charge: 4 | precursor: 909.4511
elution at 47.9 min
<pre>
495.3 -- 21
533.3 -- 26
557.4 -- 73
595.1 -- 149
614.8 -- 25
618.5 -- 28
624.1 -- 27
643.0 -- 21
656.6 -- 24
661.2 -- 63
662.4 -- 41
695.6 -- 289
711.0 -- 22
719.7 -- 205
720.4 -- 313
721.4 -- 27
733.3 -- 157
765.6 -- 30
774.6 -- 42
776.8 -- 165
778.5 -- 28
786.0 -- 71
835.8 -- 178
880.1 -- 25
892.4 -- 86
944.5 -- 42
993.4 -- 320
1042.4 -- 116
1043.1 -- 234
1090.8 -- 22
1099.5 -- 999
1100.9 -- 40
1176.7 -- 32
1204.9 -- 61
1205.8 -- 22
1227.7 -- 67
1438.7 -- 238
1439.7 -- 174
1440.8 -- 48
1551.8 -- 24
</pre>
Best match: (+229.16)-DNPHFENGETSIVISDVLPGGPADGLLQENDR [high]
Mods: a TMT 6/10/11-plex tag on the N-terminus | Bonds covered: 11 of 31 | From protein: Tight junction protein 2 (TJP2, Q9UDY2) | Protein positions: 53-84 | Species: Homo sapiens | Observed mass: 3633.775 Da | Order not fixed by the main ion series: D1-I12, S15-D16, V17-L18, P19-G20, P22-D24, G25-L26, E29-R32
Explained peaks:
1099.5	b18++
993.4	b16++
1438.7	y14
719.7	y14++
835.8	b13++
776.8	y15++ or b12-H2O++
1042.4	b17++ or y9-NH3
892.4	b14++
786.0	b12++
1227.7	y11
661.2	y5
1204.9	b21++
944.5	y8
774.6	y6
533.3	y4
643.0	y12++

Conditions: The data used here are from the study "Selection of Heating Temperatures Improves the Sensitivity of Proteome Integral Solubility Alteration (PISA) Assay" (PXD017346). Source species: Homo sapiens. Experimental condition: material: cell line lysate. For digestion, trypsin was used. How were the spectra acquired? On Orbitrap Fusion, using CID. Fragment tolerance: 0.5 m/z.